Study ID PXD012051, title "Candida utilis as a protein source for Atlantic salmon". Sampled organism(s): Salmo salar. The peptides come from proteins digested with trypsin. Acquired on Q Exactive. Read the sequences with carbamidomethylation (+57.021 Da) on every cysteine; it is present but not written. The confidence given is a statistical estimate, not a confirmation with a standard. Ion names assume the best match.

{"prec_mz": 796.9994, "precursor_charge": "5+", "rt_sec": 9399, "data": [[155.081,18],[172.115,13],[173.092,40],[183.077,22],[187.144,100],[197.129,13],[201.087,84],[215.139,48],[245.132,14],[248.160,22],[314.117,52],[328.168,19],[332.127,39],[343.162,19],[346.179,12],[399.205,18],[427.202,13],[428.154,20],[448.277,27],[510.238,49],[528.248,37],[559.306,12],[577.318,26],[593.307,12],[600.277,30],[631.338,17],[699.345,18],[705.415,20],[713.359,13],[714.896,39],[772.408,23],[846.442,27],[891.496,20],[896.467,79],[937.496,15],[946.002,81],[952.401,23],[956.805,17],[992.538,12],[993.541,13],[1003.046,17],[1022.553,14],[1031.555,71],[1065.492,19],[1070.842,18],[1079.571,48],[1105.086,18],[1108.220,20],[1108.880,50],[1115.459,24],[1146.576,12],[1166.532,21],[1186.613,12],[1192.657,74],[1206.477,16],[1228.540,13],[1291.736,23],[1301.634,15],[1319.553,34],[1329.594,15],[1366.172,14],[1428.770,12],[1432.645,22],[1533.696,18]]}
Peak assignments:
173.092	a2
183.077	b2-H2O
187.144	internal LT-CO
197.129	internal LT-H2O
201.087	b2
215.139	internal LT
245.132	internal ML
248.160	y2
314.117	b3-H2O
328.168	internal MLT-H2O
332.127	b3
343.162	internal LND
346.179	internal MLT
427.202	b4-H2O
448.277	y4
528.248	b5-H2O
559.306	y5-H2O
577.318	y5
705.415	y6
714.896	y12²⁺
772.408	y13²⁺
891.496	y7
896.467	y15²⁺
937.496	y16-NH3²⁺
946.002	y16²⁺
992.538	y8
993.541	y17-H2O²⁺
1079.571	y9
1108.220	y28³⁺
1192.657	y10
1291.736	y11
Interpretation: EAMLTILNDLHEDDYFGIVTFDHVISTWKESLTK
Confidence in the match: strong
Calculated mass: 3979.9554 Da
Mass error: +1.3 ppm
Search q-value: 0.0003
Species: Salmo salar
Observed mass: 3979.961 Da
Residues the ladder does not order: E1-A2, L4-I6, L7-I18, T20-F21, S31-L32, T33-K34